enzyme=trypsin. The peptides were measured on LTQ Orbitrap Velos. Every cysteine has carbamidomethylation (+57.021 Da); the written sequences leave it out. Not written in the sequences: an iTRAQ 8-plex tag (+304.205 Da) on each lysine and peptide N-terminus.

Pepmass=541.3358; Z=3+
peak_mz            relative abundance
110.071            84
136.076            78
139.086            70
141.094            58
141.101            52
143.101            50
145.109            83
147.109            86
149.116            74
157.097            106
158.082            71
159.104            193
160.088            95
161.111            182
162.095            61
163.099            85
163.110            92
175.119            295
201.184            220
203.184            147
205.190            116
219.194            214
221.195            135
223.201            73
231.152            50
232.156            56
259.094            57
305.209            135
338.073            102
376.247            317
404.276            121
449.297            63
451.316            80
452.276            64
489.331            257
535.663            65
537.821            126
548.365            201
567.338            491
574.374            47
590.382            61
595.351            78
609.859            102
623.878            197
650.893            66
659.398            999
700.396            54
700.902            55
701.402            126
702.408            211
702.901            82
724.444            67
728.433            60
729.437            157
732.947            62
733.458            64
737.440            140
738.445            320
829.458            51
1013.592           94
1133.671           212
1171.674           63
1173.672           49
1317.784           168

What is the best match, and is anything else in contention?
1. ALPFANRPK | highly likely

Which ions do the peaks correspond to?
305.209 = cleaved tag, 376.247 = b1+, 451.316 = y1+, 489.331 = b2+, 535.663 = precursor-NH3+++, 537.821 = b7++, 548.365 = y2+, 567.338 = y7++, 623.878 = y8++, 733.458 = b4+, 1133.671 = y7+, 1171.674 = b8+

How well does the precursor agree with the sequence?
The mass error is -4.3 ppm, as the calculated m/z is 541.3381.

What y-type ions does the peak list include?
y1, y2, y7 and y8.

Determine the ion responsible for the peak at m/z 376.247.
m/z 376.247, ion b1+, the first residue (A), charge 1+.

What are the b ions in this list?
b1, b2, b4, b7 and b8.